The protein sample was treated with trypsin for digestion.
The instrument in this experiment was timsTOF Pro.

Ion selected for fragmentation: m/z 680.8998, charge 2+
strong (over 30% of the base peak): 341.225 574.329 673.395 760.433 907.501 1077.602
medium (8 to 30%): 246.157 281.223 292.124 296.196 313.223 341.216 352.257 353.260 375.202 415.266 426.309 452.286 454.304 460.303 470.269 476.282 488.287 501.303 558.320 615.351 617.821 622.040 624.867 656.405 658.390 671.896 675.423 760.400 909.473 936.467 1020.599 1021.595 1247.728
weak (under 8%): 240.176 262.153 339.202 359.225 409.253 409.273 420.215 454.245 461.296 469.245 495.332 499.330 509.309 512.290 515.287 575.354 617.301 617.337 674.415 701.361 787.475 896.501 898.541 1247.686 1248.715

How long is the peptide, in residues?
Number of residues: 13.

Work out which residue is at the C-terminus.
R (arginine).

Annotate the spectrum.
907.50 y8+, 760.43 y7+, 574.33 y5+, 673.40 y6+, 1077.60 y10+, 341.22 b4+, 426.31 a5+, 470.27 y4-NH3+, 454.30 b5+, 313.22 a4+, 1020.60 y9+, 615.35 y12-H2O++, 671.90 parent-H2O++, 1247.73 y12+, 246.16 y2+, 454.25 y8++, 787.48 b8+

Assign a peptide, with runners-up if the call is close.
IGIGLFSVSQLAR
Confidence in the match: 0.99